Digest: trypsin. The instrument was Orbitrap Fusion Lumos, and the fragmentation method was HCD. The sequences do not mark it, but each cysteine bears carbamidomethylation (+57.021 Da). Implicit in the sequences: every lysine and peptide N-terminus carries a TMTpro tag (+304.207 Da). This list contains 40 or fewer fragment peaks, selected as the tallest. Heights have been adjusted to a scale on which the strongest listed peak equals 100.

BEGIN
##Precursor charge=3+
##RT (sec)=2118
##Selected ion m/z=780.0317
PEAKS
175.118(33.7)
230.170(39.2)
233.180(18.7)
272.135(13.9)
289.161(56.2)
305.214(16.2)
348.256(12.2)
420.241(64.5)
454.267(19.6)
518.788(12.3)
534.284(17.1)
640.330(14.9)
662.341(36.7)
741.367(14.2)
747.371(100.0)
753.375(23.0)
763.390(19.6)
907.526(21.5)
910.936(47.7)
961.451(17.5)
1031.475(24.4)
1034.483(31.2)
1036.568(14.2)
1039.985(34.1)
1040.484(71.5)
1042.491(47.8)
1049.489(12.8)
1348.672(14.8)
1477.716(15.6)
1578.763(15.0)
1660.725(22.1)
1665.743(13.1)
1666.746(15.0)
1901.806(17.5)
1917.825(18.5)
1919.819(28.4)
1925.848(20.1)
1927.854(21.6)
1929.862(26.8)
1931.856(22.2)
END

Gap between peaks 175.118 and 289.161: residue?
The separation is 114.043, consistent with asparagine (N) at residue mass 114.043.

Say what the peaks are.
175.118	y1+
289.161	y2+
907.526	y5+
454.267	y5++
1036.568	y6+
518.788	y6++
640.330	y8++
420.241	b1+
534.284	b3+
662.341	b4+
763.390	b5+
272.135	y2-NH3+
1348.672	y9-H3PO4+
1477.716	y10-H3PO4+
1578.763	y11-H3PO4+
1901.806	y14-NH3+
910.936	y14-H3PO4++
961.451	b7-H3PO4+
747.371	p-H3PO4+++
305.214	whole tag

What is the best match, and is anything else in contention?
DGGQTES[Phospho]NEEGKENR
Chance of being right: 99%
Also possible: n/a